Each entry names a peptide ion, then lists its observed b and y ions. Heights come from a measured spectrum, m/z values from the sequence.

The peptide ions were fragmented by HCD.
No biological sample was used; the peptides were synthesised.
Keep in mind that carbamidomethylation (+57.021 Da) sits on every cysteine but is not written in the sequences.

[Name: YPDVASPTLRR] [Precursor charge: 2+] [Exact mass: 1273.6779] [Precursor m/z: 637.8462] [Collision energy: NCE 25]
# m/z (Th), I(rel), Annotation
175.119, 16, y_1
261.123, 3, b_2
376.150, 6, b_3
450.275, 100, y_8 2+
475.219, 6, b_4
507.788, 45, y_9 2+
546.256, 4, b_5
556.315, 19, y_10 2+
633.288, 3, b_6
642.405, 5, y_5
729.437, 5, y_6
800.474, 6, y_7
899.542, 2, y_8
1014.569, 4, y_9
1100.573, 12, b_10
END

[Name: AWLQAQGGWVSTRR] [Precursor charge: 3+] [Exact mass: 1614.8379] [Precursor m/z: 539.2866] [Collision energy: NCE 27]
# m/z (Th), I(rel), Annotation
175.119, 1, y_1
258.124, 31, b_2
371.208, 3, b_3
459.749, 3, y_8 2+
523.778, 7, y_9 2+
559.297, 30, y_10 2+
623.326, 53, y_11 2+
679.868, 100, y_12 2+
772.908, 2, y_13 2+
END

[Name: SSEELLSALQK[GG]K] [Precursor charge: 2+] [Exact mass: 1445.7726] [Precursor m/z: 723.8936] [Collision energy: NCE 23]
# m/z (Th), I(rel), Annotation
147.113, 13, y_1
175.071, 4, b_2
304.114, 3, b_3
389.251, 16, y_2
433.157, 21, b_4
517.309, 24, y_3
546.241, 36, b_5
572.340, 3, y_9 2+
630.393, 30, y_4
636.862, 10, y_10 2+
659.325, 32, b_6
680.378, 4, y_11 2+
701.430, 33, y_5
746.357, 11, b_7
788.462, 100, y_6
817.394, 10, b_8
901.547, 58, y_7
930.478, 19, b_9
1014.631, 21, y_8
1143.673, 12, y_9
1300.674, 11, b_11
END